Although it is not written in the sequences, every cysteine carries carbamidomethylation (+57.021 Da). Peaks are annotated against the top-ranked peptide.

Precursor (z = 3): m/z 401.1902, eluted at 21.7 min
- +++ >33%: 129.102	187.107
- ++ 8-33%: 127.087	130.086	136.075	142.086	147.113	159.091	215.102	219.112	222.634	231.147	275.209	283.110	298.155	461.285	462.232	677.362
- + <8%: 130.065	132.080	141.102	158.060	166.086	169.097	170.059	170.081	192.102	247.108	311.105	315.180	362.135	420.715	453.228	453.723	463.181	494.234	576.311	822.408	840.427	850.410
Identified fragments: 147.113 is y1 +K | 275.209 is y2 +K | 461.285 is y3 +W | 231.147 is y3^2 | 576.311 is y4 +D | 677.362 is y5 +T | 840.427 is y6 +Y | 420.715 is y6^2 | 494.234 is y7^2 +M(ox) | 215.102 is b2 +DV | 362.135 is b3 +M(ox) | 129.102 is y1-H2O | 130.086 is y1-NH3 | 222.634 is y3-NH3^2 | 822.408 is y6-H2O | 462.232 is y7-CH4SO^2 | 187.107 is a2 | 283.110 is int(M(ox)Y-CO) | 311.105 is int(M(ox)Y) | 315.180 is int(WK) | 136.075 is imm. Y | 159.091 is imm. W
Best hit: DVM(ox)YTDWKK
Match confidence: 0.99
Could also be: none close
Bonds covered: 7 of 8
Protein: Alpha-1-acid glycoprotein 2 (ORM2, P19652)
Taxon: Homo sapiens

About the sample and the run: Sample species: Homo sapiens. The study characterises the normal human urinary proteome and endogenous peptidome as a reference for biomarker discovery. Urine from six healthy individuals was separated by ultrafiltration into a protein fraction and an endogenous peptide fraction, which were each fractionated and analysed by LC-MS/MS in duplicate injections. Conditions of this sample: material: urine; clinical group: healthy; extract: protein fraction (ultrafiltration retentate, digested); fraction: fraction 6; method: LC-MS/MS, Q Exactive. The experiment used HCD for fragmentation.